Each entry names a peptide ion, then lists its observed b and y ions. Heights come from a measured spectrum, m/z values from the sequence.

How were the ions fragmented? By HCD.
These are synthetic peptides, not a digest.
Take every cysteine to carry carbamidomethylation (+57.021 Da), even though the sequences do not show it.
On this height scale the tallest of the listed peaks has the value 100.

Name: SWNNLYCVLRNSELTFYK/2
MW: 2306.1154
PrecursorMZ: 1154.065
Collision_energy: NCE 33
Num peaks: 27
147.113 43 y1
274.119 44 b2
310.176 100 y2
388.162 12 b3
457.245 72 y3
502.204 30 b4
558.292 73 y4
615.289 45 b5
671.376 32 y5
754.359 5 b12++
800.419 6 y6
818.880 21 b13++
846.924 7 y13++
875.422 5 b14++
887.451 6 y7
903.466 6 y14++
925.946 7 b15++
960.488 17 y15++
1017.509 29 y16++
1157.595 17 y9
1270.679 23 y10
1306.636 15 b10
1507.711 5 b12
1529.778 26 y12
1636.754 21 b13
1692.841 18 y13
1749.838 6 b14

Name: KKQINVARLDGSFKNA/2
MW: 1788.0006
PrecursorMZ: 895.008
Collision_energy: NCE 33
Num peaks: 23
204.098 11 y2
257.197 33 b2
332.193 34 y3
385.256 26 b3
498.340 18 b4
612.383 11 b5
623.315 28 y6
711.451 14 b6
729.415 33 b13++
766.913 18 y14++
782.488 11 b7
793.462 100 b14++
830.960 20 y15++
850.484 41 b15++
938.589 12 b8
1007.527 14 y9
1078.564 26 y10
1166.700 50 b10
1177.632 16 y11
1291.675 37 y12
1404.759 28 y13
1457.822 20 b13
1532.818 22 y14

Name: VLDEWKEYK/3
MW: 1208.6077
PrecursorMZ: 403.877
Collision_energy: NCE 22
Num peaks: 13
147.113 3 y1
213.160 7 b2
310.176 13 y2
328.187 1 b3
377.200 6 y5++
439.219 3 y3
441.721 5 y6++
499.235 73 y7++
555.777 100 y8++
567.314 3 y4
753.393 5 y5
882.436 3 y6
997.463 2 y7

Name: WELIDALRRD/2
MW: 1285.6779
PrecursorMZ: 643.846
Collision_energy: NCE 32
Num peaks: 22
134.045 5 y1
290.146 12 y2
315.688 84 y5++
316.129 88 b2
373.201 5 y6++
429.213 36 b3
429.743 10 y7++
446.247 3 y3
486.285 100 y8++
542.297 11 b4
550.807 21 y9++
559.331 3 y4
577.327 45 b9++
630.368 50 y5
657.324 16 b5
728.361 35 b6
745.395 9 y6
841.445 27 b7
858.479 9 y7
971.563 9 y8
997.547 4 b8
1100.606 3 y9

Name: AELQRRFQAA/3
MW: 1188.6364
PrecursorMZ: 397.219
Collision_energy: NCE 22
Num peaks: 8
161.092 3 y2
201.087 13 b2
438.744 6 y7++
451.254 3 b7++
495.286 100 y8++
515.283 37 b8++
550.802 42 b9++
559.807 51 y9++

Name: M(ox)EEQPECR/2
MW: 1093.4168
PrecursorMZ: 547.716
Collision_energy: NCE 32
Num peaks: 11
175.119 7 y1
277.085 26 b2
281.126 3 y4++
335.150 18 y2
406.128 25 b3
464.192 4 y3
534.186 7 b4
561.245 100 y4
689.304 33 y5
818.346 40 y6
947.389 11 y7

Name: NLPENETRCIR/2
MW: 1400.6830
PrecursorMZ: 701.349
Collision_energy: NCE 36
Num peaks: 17
175.119 37 y1
228.134 14 b2
288.203 4 y2
325.187 3 b3
353.195 18 y5++
417.716 3 y6++
448.234 11 y3
474.738 39 y7++
587.785 100 y9++
644.327 10 y10++
697.315 2 b6
705.382 6 y5
948.468 2 y7
954.464 3 b8
1077.511 2 y8
1174.563 23 y9
1227.579 3 b10

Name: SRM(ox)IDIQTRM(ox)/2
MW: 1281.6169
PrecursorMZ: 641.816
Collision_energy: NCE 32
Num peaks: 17
166.053 58 y1
244.140 17 b2
310.147 11 b5++
322.154 6 y2
391.176 6 b3
423.202 6 y3
504.260 8 b4
551.261 11 y4
559.293 36 b9++
619.287 100 b5
664.345 69 y5
732.371 17 b6
779.372 25 y6
860.429 14 b7
892.456 17 y7
961.477 8 b8
1039.491 11 y8

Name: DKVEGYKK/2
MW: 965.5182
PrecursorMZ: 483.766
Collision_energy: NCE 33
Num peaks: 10
147.113 100 y1
244.129 38 b2
275.208 34 y2
343.198 23 b3
426.253 35 y7++
472.240 20 b4
495.293 34 y4
624.335 69 y5
692.325 10 b6
723.404 100 y6

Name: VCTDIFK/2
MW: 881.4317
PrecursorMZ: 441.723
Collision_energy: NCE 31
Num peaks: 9
147.113 43 y1
260.106 20 b2
294.181 48 y2
392.189 13 y6++
407.265 19 y3
476.181 4 b4
522.292 12 y4
623.340 69 y5
783.371 100 y6

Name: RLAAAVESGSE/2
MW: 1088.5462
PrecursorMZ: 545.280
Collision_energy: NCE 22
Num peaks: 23
148.060 71 y1
235.092 80 y2
270.192 3 b2
291.690 3 b6++
292.114 35 y3
341.230 7 b3
356.211 16 b7++
379.146 58 y4
399.727 15 b8++
412.267 12 b4
428.238 13 b9++
471.754 46 b10++
483.304 30 b5
508.189 47 y5
582.372 94 b6
607.257 15 y6
678.294 5 y7
711.415 100 b7
749.331 3 y8
798.447 51 b8
820.368 2 y9
855.468 72 b9
942.500 57 b10

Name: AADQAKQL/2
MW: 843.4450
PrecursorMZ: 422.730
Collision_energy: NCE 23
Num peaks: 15
132.102 42 y1
143.081 69 b2
258.108 19 b3
260.160 9 y2
351.693 13 y6++
357.182 19 b7++
386.167 13 b4
388.255 13 y3
457.204 13 b5
459.293 41 y4
585.299 17 b6
587.351 22 y5
702.378 100 y6
713.358 38 b7
773.415 15 y7

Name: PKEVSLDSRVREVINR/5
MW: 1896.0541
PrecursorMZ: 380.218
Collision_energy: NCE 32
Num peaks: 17
175.119 10 y1
226.155 7 b2
289.162 5 y2
355.198 7 b3
376.891 100 y9+++
385.208 3 b7++
393.733 2 y6++
402.246 6 y3
415.234 23 y10+++
443.267 5 y7++
452.928 26 y11+++
481.939 51 y12+++
501.314 4 y4
514.962 4 y13+++
541.298 2 b5
557.976 3 y14+++
630.357 3 y5

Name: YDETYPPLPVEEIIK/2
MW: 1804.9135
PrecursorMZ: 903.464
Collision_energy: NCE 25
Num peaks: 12
279.098 5 b2
408.140 6 b3
509.188 10 b4
567.842 27 y10++
649.374 2 y11++
672.251 11 b5
827.487 5 y7
979.441 1 b8
1037.624 7 y9
1134.677 100 y10
1297.740 6 y11
1398.788 2 y12